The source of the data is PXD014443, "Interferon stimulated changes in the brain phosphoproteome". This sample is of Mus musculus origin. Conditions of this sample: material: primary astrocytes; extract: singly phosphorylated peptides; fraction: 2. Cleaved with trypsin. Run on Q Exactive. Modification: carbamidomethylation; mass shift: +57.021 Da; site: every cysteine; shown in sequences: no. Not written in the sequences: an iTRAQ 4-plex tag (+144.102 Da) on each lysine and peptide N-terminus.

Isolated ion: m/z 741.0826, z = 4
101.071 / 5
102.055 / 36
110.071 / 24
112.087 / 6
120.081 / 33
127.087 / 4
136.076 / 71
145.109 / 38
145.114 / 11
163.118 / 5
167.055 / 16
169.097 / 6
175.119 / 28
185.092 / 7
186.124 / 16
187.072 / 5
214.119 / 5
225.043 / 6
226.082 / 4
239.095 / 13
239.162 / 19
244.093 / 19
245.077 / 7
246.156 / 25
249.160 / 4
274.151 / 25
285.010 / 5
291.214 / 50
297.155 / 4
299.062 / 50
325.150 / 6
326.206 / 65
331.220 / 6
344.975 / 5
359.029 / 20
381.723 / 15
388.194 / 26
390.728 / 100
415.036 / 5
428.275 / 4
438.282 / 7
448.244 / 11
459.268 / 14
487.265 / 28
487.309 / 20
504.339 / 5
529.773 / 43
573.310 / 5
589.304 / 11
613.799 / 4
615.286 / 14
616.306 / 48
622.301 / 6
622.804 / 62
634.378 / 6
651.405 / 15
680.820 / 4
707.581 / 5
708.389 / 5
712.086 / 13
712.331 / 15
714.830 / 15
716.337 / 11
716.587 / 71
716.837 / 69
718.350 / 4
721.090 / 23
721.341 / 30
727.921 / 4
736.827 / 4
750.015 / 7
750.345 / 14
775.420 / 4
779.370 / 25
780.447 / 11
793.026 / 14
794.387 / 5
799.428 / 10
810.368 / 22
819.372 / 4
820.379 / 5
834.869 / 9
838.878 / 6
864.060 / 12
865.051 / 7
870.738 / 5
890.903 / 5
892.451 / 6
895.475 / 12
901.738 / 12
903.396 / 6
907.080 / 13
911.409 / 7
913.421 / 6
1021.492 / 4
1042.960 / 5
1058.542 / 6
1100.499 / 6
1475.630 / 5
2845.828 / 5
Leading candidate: ENVEYIEREES(ph)DGEYDEFGRK
Match confidence: very high, 99%
Chemical formula: C118[13C]6H186N31[15N]2O49P
Theoretical neutral mass: 2960.2957 Da
Cleavages seen: 16 of 20
From protein: Zinc finger Ran-binding domain-containing protein 2 (Zranb2, Q9R020)
Taxon: Mus musculus
Assignments: 291.214 y1 +K, 504.339 y3 +GR, 651.405 y4 +F, 326.206 y4++, 780.447 y5 +E, 390.728 y5++, 895.475 y6 +D, 448.244 y6++, 1058.542 y7 +Y, 529.773 y7++, 622.804 y9++ +GE, 274.151 b1 +E, 388.194 b2 +N, 487.265 b3 +V, 616.306 b4 +E, 779.370 b5 +Y, 892.451 b6 +I, 1021.492 b7 +E, 589.304 b8++ +R, 718.350 b10++ +EE, 487.309 y3-NH3, 634.378 y4-NH3, 381.723 y5-H2O++, 613.799 y9-H2O++, 714.830 y11-H3PO4++, 810.368 b12-H3PO4++, 838.878 b13-H3PO4++, 903.396 b14-H3PO4++, 246.156 a1, 459.268 a3, 716.587 parent-H3PO4++++, 736.827 parent-NH3++++, 186.124 int(NV-CO), 187.072 int(GE), 214.119 int(NV), 245.077 int(DE), 102.055 imm E, 112.087 imm R-NH3, 120.081 imm F, 136.076 imm Y, 145.109 tag ion, 716.837 parent-H3PO4++++ iso1